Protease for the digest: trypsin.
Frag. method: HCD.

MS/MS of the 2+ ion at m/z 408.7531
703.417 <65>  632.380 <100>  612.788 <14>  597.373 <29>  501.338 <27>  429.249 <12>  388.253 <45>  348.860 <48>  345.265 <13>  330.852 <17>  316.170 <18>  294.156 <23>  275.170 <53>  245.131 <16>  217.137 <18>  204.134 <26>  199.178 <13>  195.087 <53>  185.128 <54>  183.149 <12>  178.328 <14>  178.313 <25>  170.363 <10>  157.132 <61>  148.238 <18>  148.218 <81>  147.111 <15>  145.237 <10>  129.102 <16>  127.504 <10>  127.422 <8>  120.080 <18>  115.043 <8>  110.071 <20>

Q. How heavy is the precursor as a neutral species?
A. Mass (neutral) 815.492 Da, computed as (m/z − 1.00728) × 2.

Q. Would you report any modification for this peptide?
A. Nope.

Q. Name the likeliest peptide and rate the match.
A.
  LAMLIAGK, probability 99%

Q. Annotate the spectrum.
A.
y1-H2O	129.10
y1	147.11
a2	157.13
b2	185.13
y2	204.13
int ML-CO	217.14
int ML	245.13
y3	275.17
b3	316.17
y4	388.25
b4	429.25
y5	501.34
y6	632.38
y7	703.42

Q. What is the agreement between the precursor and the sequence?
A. The deviation from the calculated m/z of 408.7542 is -2.8 ppm.

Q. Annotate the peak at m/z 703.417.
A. m/z 703.417, ion y7, the last 7 residues (AMLIAGK), charge 1+.

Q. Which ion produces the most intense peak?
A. m/z 632.380 = y6; the last 6 residues (MLIAGK), charge 1+.